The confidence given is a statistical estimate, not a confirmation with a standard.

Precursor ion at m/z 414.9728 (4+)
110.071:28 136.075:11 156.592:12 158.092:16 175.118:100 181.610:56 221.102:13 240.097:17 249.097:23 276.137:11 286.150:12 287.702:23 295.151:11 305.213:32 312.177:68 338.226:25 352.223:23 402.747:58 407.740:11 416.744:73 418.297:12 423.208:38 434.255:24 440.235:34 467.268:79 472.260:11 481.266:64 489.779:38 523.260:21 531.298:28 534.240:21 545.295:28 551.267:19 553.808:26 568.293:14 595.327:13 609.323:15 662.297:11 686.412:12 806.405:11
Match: (tmtpro)-LREEEQQQHR
Certainty: confident
Chemical formula: C62[13C]7H114N22[15N]2O23
Calculated monoisotopic mass: 1655.8664 Da
Precursor error: -2.6 ppm
Matched intensity: 58%
Bonds covered: 9 of 9
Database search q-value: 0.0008
Protein match: Inner nuclear membrane protein Man1 (LEMD3, Q9Y2U8)
Protein's organism: Homo sapiens
Observed mass: 1655.862 Da
Stretches of unproven order: none
Annotation: [(110.071, "Imm-H"), (156.592, "y2++"), (158.092, "y1-NH3+"), (175.118, "y1+"), (276.137, "y4-NH3++"), (286.150, "internal-RE"), (287.702, "b2++"), (295.151, "y2-NH3+"), (305.213, "cleaved tag"), (312.177, "y2+"), (352.223, "b3++"), (407.740, "b4-H2O++"), (416.744, "b4++"), (418.297, "b1+"), (423.208, "y3-NH3+"), (440.235, "y3+"), (472.260, "b5-H2O++"), (481.266, "b5++"), (545.295, "b6++"), (551.267, "y4-NH3+"), (568.293, "y4+"), (609.323, "b7++"), (686.412, "b3-NH3+")]

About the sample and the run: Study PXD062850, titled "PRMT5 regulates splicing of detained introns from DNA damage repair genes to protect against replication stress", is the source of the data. Organism(s): Homo sapiens. Sample conditions: material: Merkel cell carcinoma cells. Proteins were subjected to digestion with trypsin. Acquisition details: instrument Orbitrap Eclipse, fragmentation HCD.